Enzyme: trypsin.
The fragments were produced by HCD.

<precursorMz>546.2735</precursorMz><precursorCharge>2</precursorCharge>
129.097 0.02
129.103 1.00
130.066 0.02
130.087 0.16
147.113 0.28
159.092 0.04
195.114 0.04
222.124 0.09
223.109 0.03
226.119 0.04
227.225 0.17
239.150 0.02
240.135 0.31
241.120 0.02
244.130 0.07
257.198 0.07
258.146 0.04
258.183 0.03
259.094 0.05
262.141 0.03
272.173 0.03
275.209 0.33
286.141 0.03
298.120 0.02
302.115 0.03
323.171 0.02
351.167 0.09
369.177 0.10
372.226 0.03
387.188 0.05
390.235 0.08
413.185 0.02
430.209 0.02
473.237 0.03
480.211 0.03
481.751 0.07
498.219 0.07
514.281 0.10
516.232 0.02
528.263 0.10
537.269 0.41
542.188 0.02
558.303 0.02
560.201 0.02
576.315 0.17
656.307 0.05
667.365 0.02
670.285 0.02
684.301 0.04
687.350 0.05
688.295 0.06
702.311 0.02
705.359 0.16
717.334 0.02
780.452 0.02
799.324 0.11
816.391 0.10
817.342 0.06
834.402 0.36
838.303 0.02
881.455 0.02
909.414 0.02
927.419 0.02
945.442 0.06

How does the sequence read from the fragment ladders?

Neutral precursor mass: 1090.532 Da, from m/z 546.2735 at charge 2+.

For the y series, read from the C-terminus and start from water plus a proton (19.018):
y1 147.113: +128.095 = K
y2 275.209: +128.096 = K
y3 390.235: +115.026 = D
y4 576.315: +186.080 = W
y5 705.359: +129.044 = E
y6 834.402: +129.043 = E
Difference between MH+ and the last y ion: 257.14 = a gap consistent with E + K, or R + T

b ions in order from the N-terminus, measured from a proton (1.007):
b2 258.146: +257.139 = a gap consistent with E + K, or R + T
b3 387.188: +129.042 = E
b4 516.232: +129.044 = E
b5 702.311: +186.079 = W
b6 817.342: +115.031 = D
b7 945.442: +128.100 = K
From: last b ion; to: whole peptide (MH+ - H2O); difference: 128.09 = K

Result: [257.139]EEWDKK, incomplete where a mass is shown.

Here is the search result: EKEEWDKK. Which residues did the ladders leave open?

EK weighs 257.138, for the gap of 257.139.
The whole peptide comes to 1090.529 Da, against 1090.532 measured.

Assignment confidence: secure, 99%
Matched peaks:
129.10	y1-H2O
130.09	y1-NH3
147.11	y1
159.09	imm. W
240.14	b2-H2O
241.12	b2-NH3
244.13	int(DK)
257.20	y2-H2O
258.15	b2
258.18	y2-NH3
259.09	int(EE)
275.21	y2
302.12	int(WD)
369.18	b3-H2O
372.23	y3-H2O
387.19	b3
390.24	y3
430.21	int(WDK)
473.24	y7-NH3^2+
481.75	y7^2+
498.22	b4-H2O
516.23	b4
537.27	p-H2O^2+
558.30	y4-H2O
560.20	int(EEWD)
576.32	y4
684.30	b5-H2O
687.35	y5-H2O
702.31	b5
705.36	y5
799.32	b6-H2O
816.39	y6-H2O
817.34	b6
834.40	y6
927.42	b7-H2O
945.44	b7